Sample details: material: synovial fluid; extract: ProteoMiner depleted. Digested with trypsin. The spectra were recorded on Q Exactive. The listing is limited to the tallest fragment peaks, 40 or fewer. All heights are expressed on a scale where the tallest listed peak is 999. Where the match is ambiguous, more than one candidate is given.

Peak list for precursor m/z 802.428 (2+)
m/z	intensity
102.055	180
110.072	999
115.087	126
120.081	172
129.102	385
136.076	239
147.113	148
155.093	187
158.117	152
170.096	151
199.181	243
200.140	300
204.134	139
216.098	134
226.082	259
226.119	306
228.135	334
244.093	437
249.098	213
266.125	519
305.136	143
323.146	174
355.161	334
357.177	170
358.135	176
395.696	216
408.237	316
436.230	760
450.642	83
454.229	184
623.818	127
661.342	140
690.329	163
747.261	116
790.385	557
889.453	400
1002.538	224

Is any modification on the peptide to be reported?
No, there is none to report.

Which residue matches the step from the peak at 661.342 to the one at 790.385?
The two peaks differ by 129.043; this matches glutamate (E), residue mass 129.043.

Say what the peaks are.
mz,ion
266.125,b2 +HQ
323.146,b3 +G
436.230,b4 +L
661.342,b6 +PQ
790.385,b7 +E
395.696,b7^2
889.453,b8 +V
1002.538,b9 +L
249.098,b2-17
305.136,b3-18
408.237,a4
200.140,int(LN-28)
216.098,int(NE-28)
226.082,int(NE-18)
226.119,int(PQ)
228.135,int(LN)
244.093,int(NE)
355.161,int(PQE)
357.177,int(QEV)
358.135,int(NEN)
454.229,int(PQEV)
102.055,imm(E)
110.072,imm(H)

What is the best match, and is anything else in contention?
HQGLPQEVLNENLL
P(correct): 99%